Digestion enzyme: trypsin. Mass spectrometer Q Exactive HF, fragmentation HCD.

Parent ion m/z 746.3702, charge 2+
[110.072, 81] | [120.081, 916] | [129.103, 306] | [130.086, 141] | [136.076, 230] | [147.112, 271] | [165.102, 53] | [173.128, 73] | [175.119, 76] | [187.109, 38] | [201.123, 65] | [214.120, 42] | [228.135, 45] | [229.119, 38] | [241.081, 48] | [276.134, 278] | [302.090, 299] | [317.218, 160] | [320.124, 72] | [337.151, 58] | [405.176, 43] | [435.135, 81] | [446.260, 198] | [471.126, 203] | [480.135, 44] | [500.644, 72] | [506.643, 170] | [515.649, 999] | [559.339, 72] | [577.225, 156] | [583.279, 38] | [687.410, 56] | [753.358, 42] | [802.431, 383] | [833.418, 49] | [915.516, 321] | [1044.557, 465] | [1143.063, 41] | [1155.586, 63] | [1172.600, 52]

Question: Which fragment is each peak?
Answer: y1 +K 147.112, y3 +AV 317.218, y4 +E 446.260, y5 +I 559.339, y6 +Q 687.410, y7 +D 802.431, y8 +L 915.516, y9 +E 1044.557, b3 +GDF 320.124, b5 +QE 577.225, y1-H2O 129.103, y1-NH3 130.086, y10-NH3 1155.586, internal-LD-CO 201.123, internal-LD 229.119, internal-FQ 276.134, internal-FQE 405.176, immonium F 120.081

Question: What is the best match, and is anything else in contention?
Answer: GDFQELDQIEAVK, secure

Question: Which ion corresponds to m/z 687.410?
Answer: Assignment for m/z 687.410: y6, i.e. the last 6 residues (QIEAVK), charge 1+.

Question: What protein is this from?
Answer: 2-hydroxyacyl-CoA lyase (HACL, Q9LF46), residues 118 to 130; the same sequence is also encoded elsewhere (other genes: 2).

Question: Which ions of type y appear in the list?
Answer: y1, y3, y4, y5, y6, y7, y8 and y9.

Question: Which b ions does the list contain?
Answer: b3 and b5.